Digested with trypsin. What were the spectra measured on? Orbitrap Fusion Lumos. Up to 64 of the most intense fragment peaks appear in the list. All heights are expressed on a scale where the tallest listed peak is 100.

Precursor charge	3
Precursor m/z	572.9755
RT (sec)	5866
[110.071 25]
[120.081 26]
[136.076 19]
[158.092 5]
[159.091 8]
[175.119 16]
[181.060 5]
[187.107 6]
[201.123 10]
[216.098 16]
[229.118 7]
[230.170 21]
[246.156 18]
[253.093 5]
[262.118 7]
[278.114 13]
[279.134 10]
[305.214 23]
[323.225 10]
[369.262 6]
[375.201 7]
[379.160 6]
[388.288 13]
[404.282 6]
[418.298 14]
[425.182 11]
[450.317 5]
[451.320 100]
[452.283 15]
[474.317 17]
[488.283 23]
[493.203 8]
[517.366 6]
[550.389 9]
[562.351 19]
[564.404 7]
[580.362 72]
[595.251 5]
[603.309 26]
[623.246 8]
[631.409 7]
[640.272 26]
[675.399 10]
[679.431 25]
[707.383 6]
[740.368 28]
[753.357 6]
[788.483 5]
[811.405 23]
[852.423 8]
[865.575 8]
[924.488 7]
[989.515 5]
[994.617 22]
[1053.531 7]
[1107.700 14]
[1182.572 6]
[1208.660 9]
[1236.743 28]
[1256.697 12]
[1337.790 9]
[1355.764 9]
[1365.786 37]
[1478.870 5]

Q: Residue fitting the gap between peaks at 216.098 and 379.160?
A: The match is tyrosine (Y): gap 163.062, residue mass 163.063.

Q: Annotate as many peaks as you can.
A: y1 451.320, y2 580.362, y3 679.431, b2 216.098, b3 379.160, b4 493.203, b5 640.272, b6 753.357, y2-H2O 562.351, b5-NH3 623.246, int. NFI 375.201, int. YNF 425.182, imm F 120.081, imm Y 136.076, intact tag 305.214

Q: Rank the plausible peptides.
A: SQYNFIADVVEK(+304.21) (confidence 99%)